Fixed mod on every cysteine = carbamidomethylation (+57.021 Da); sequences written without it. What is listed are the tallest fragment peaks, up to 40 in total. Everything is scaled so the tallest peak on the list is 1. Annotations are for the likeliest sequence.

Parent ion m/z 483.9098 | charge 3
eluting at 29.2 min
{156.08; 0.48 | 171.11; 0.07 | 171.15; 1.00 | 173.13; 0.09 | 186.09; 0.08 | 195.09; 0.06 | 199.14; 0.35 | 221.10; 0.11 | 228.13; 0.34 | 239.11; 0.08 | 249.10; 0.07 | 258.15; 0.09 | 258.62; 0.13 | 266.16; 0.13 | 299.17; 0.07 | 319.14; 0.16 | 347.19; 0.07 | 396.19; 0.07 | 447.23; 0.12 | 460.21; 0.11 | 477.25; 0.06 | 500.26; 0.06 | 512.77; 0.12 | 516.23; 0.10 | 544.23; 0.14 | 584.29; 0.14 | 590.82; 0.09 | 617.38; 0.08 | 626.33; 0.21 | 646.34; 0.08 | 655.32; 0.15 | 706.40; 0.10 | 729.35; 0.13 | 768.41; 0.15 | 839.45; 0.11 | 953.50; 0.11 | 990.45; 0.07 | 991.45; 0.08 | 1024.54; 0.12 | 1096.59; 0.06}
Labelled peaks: y3 +AEK (347.19), y5^2 +AI (266.16), y6 +D (646.34), b2 +(pyro)-QH (249.10), b5 +SAH (544.23), b8^2 +FLD (460.21), b9 +A (990.45), y2-H2O (258.15), a2 (221.10), a5 (516.23), b9 13C (991.45)
ID: (pyro)-QHSAHFLDAIAEK
Confidence in the match: almost certain
Modifications: cyclisation to pyroglutamate on the N-terminus | Formula: C65H96N18O20 | Backbone bonds with an ion: 6 of 12 | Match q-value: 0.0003 | Neutral mass: 1448.708 Da | Order taken from the database: Q1-H2, S3-H5, F6-L7, A11-K13
Looks chimeric with: VVAGVANALAHKYH, charge 3, m/z 483.94; its peaks: y1 (156.08), b2 (199.14), y2 (319.14), y4 (584.29), y7 (839.45), y8 (953.50), y9 (1024.54)

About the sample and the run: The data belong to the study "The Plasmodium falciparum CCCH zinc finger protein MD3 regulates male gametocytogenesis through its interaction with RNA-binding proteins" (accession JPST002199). Sample details: organism: Plasmodium falciparum. The protease here was trypsin. Fragmentation technique: HCD.